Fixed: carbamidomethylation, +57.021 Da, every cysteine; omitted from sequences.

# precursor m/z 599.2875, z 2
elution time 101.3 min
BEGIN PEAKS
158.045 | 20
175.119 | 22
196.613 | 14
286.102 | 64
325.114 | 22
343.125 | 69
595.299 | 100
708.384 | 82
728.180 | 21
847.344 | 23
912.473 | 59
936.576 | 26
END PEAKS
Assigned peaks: y1 (175.119), y4 (595.299), y5 (708.384), y7 (912.473), b1 (158.045), b2 (286.102), b3 (343.125), b3-H2O (325.114)
Candidates, best first:
#1 [+27.9949]-EQGFLSFWR | good
Chemical formula: C57H76N14O15 | Monoisotopic mass: 1196.5615 Da | Precursor mass error: -0.8 ppm | Backbone bonds with an ion: 6 of 8 | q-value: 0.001 | Protein: ADP/ATP translocase 1 (Slc25a4, P48962) | Protein positions: 64-72 | Neutral mass: 1196.560 Da | Order taken from the database: S6-W8

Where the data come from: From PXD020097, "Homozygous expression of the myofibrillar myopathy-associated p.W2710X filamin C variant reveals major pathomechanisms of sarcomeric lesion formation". The sample analysed here came from Mus musculus. The study examines homozygous knock-in mice carrying the myofibrillar myopathy-associated filamin C p.W2711X truncation to uncover mechanisms of sarcomeric lesion formation. Type I and type II fibers were laser-microdissected from soleus muscle of homozygous and wild-type mice and compared by label-free spectral-counting proteomics. The protease used was trypsin. The instrument was Q Exactive.